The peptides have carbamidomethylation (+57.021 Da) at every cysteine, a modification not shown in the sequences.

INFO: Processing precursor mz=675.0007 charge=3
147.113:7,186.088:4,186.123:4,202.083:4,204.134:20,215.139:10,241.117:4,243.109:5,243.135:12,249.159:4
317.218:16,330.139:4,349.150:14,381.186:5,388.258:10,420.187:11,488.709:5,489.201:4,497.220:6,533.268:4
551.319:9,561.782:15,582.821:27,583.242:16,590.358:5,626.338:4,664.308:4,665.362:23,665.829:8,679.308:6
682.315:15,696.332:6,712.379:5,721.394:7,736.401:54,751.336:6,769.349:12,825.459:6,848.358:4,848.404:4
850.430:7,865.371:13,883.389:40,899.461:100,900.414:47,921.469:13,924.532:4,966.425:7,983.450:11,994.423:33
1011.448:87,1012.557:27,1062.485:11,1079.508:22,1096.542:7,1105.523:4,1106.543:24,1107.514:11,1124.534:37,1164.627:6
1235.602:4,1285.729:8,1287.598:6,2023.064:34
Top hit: KDHSDVSNQLYANYAIGK (prob. 0.99)
Monoisotopic mass: 2021.9807 Da
Precursor error: -0.2 ppm
Intensity explained: 61%
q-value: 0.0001
Neutral mass: 2021.980 Da
Peak identities: 147.11 -> y1 | 186.09 -> internal AN | 186.12 -> y2-H2O | 202.08 -> internal SN | 204.13 -> y2 | 243.11 -> internal NQ | 317.22 -> y3 | 330.14 -> internal SNQ | 349.15 -> internal YAN | 381.19 -> b3 | 388.26 -> y4 | 420.19 -> internal ANYA | 497.22 -> b9-H2O^2 | 551.32 -> y5 | 583.24 -> b5 | 664.31 -> b6-H2O | 665.36 -> y6 | 682.32 -> b6 | 736.40 -> y7 | 751.34 -> b7-H2O | 769.35 -> b7 | 883.39 -> b8 | 899.46 -> y8 | 983.45 -> a9 | 994.42 -> b9-NH3 | 1011.45 -> b9 | 1096.54 -> a10 | 1107.51 -> b10-NH3 | 1124.53 -> b10 | 1287.60 -> b11

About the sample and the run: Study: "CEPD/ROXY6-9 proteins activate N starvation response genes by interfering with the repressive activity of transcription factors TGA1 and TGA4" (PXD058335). Material from Arabidopsis thaliana was analysed. Experimental condition: strain: Col-0; material: root; treatment: biotin 150 µM, 1 h; extract: streptavidin pull-down of biotinylated proteins. Enzyme: trypsin. These spectra were measured on Q Exactive HF. Where isotope peaks gave a fragment's charge, it was converted to its singly charged m/z.